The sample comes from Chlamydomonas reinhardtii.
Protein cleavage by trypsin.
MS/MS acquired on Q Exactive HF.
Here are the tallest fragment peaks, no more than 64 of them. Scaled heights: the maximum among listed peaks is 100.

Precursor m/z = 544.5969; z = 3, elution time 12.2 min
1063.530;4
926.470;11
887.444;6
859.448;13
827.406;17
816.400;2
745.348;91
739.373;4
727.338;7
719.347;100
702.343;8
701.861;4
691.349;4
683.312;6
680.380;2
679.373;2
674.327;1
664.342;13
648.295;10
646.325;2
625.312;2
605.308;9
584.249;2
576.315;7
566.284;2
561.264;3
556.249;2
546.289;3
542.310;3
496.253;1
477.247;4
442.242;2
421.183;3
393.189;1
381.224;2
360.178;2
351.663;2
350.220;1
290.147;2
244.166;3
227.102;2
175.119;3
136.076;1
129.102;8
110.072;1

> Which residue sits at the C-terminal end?
R (arginine).

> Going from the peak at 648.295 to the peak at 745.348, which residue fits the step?
It works out to 97.053, which fits proline (P) (residue mass 97.053).

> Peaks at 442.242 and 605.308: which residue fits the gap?
Taking the difference yields 163.066, in agreement with tyrosine (Y), residue mass 163.063.

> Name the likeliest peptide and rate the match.
LRGDYNPAPSAAEDR
Confidence: confident

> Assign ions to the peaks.
136.08 Imm-Y; 175.12 y(1); 290.15 y(2); 351.66 b(6)-NH3++; 360.18 b(6)++; 442.24 b(4); 561.26 y(5); 605.31 b(5); 648.30 y(6); 691.35 a(6); 719.35 b(6); 727.34 y(7)-H2O; 745.35 y(7); 816.40 b(7); 859.45 a(8); 887.44 b(8)

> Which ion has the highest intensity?
m/z 719.347 is labelled b(6), which refers to the first 6 residues (LRGDYN), charge 1+.

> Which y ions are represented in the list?
y1, y2, y5, y6 and y7.